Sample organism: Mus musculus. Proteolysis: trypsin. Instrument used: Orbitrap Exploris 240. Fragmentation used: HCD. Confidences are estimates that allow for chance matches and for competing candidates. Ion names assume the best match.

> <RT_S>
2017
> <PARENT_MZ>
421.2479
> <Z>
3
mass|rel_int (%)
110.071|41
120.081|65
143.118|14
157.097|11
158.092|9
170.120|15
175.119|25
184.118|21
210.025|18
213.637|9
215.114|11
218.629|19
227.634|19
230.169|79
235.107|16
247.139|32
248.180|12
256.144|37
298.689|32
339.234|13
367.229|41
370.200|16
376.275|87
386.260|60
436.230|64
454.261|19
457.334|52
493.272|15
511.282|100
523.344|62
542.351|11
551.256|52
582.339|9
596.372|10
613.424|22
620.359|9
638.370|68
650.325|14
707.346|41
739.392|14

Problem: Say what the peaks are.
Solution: 376.275 (y1), 523.344 (y2), 638.370 (y3), 367.229 (b1), 184.118 (b1 2+), 454.261 (b2), 227.634 (b2 2+), 511.282 (b3), 256.144 (b3 2+), 739.392 (b5), 370.200 (b5 2+), 620.359 (y3-H2O), 218.629 (b2-H2O 2+), 493.272 (b3-H2O), 247.139 (b3-H2O 2+), 339.234 (a1), 110.071 (immonium H), 120.081 (immonium F), 230.169 (whole tag)

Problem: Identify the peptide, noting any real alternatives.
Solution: (+229.16)-HSGIDFK(+229.16)
Estimated confidence: secure
Lower-ranked matches: none in contention

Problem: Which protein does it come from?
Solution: Scaffold protein ILK (Ilk, O55222), residues 185 to 191.

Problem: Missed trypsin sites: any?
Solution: The peptide contains none.

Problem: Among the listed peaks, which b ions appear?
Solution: b1, b2, b3 and b5.